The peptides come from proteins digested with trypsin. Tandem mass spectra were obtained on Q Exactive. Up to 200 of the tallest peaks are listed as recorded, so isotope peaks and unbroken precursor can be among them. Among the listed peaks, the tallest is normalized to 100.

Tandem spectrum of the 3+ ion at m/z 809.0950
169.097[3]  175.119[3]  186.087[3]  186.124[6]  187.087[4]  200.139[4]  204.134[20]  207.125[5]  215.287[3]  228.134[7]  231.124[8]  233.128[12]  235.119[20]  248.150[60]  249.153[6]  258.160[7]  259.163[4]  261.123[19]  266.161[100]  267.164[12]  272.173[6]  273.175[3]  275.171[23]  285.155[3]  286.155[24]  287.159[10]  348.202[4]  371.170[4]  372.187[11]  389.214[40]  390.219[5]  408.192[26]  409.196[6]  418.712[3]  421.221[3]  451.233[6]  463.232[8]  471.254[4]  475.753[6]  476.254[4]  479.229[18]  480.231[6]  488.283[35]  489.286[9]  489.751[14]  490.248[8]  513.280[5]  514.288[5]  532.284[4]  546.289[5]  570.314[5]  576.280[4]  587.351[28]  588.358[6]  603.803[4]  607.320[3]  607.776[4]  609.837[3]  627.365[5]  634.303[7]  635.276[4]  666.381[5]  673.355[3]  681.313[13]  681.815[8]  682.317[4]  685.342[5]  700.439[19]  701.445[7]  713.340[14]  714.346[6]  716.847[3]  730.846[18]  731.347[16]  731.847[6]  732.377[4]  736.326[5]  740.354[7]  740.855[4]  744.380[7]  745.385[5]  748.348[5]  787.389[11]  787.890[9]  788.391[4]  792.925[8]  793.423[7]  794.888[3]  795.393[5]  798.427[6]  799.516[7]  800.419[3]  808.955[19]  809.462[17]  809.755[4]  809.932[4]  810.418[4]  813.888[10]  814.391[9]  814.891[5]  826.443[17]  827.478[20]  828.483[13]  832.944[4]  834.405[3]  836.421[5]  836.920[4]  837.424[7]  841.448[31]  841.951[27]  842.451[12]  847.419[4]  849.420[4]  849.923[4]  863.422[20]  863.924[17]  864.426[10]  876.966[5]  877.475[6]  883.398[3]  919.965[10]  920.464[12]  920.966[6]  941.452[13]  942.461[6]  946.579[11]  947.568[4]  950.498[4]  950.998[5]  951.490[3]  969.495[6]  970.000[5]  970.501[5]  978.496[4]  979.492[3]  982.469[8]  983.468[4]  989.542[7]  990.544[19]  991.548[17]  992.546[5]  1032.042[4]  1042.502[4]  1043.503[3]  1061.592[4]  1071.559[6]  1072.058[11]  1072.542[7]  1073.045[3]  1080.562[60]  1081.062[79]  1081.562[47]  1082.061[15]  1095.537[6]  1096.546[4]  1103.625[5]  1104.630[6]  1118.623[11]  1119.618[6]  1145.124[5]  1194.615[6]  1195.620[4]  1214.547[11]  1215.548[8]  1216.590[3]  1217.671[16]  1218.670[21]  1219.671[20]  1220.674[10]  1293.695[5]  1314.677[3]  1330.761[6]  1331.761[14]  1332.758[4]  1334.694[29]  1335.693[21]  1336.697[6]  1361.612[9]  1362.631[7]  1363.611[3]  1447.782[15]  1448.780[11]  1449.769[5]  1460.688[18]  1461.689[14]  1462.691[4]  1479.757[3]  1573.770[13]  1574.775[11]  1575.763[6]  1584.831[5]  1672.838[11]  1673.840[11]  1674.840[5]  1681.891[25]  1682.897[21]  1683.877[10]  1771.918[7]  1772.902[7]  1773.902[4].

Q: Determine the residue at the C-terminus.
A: Lysine, symbol K.

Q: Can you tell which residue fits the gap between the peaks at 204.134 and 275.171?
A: Gap 71.037: alanine (A), residue mass 71.037.

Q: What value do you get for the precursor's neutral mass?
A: The calculation (m/z − 1.00728) × 3 returns 2424.263 Da.

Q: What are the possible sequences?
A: HKPYFAPHIDTGDFVIVVNAGK
ID confidence: near certain, 99%
Not ruled out: none

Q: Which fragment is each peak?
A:
* 204.134 = y2 +GK
* 275.171 = y3 +A
* 389.214 = y4 +N
* 488.283 = y5 +V
* 587.351 = y6 +V
* 700.439 = y7 +I
* 946.579 = y9 +FV
* 1061.592 = y10 +D
* 1118.623 = y11 +G
* 1334.694 = y13 +DT
* 1447.782 = y14 +I
* 1584.831 = y15 +H
* 792.925 = y15++
* 1681.891 = y16 +P
* 876.966 = y17++ +A
* 950.498 = y18++ +F
* 1032.042 = y19++ +Y
* 1080.562 = y20++ +P
* 266.161 = b2 +HK
* 673.355 = b5 +PYF
* 744.380 = b6 +A
* 421.221 = b7++ +P
* 978.496 = b8 +H
* 489.751 = b8++
* 546.289 = b9++ +I
* 603.803 = b10++ +D
* 740.354 = b13++ +TGD
* 813.888 = b14++ +F
* 863.422 = b15++ +V
* 919.965 = b16++ +I
* 969.495 = b17++ +V
* 186.124 = y2-H2O
* 372.187 = y4-NH3
* 471.254 = y5-NH3
* 832.944 = y16-NH3++
* 1071.559 = y20-H2O++
* 1072.058 = y20-NH3++
* 248.150 = b2-H2O
* 169.097 = int. AP
* 186.087 = int. NA
* 207.125 = int. PH-CO
* 233.128 = int. PY-CO
* 235.119 = int. PH
* 261.123 = int. PY
* 285.155 = int. VNA
* 348.202 = int. PHI
* 408.192 = int. PYF
* 463.232 = int. PHID
* 479.229 = int. PYFA
* 576.280 = int. PYFAP
* 713.340 = int. PYFAPH
* 249.153 = b2-H2O iso1
* 267.164 = b2 iso1
* 390.219 = y4 iso1
* 409.196 = int. PYF iso1
* 480.231 = int. PYFA iso1
* 489.286 = y5 iso1
* 588.358 = y6 iso1
* 701.445 = y7 iso1
* 714.346 = int. PYFAPH iso1
* 740.855 = b13++ iso1
* 745.385 = b6 iso1
* 793.423 = y15++ iso1
* 814.391 = b14++ iso1
* 814.891 = b14++ iso2
* 863.924 = b15++ iso1
* 864.426 = b15++ iso2
* 877.475 = y17++ iso1
* 920.464 = b16++ iso1
* 920.966 = b16++ iso2
* 950.998 = y18++ iso1
* 970.000 = b17++ iso1
* 970.501 = b17++ iso2
* 979.492 = b8 iso1
* 1081.062 = y20++ iso1
* 1081.562 = y20++ iso2
* 1082.061 = y20++ iso3
* 1119.618 = y11 iso1
* 1335.693 = y13 iso1
* 1336.697 = y13 iso2
* 1448.780 = y14 iso1
* 1682.897 = y16 iso1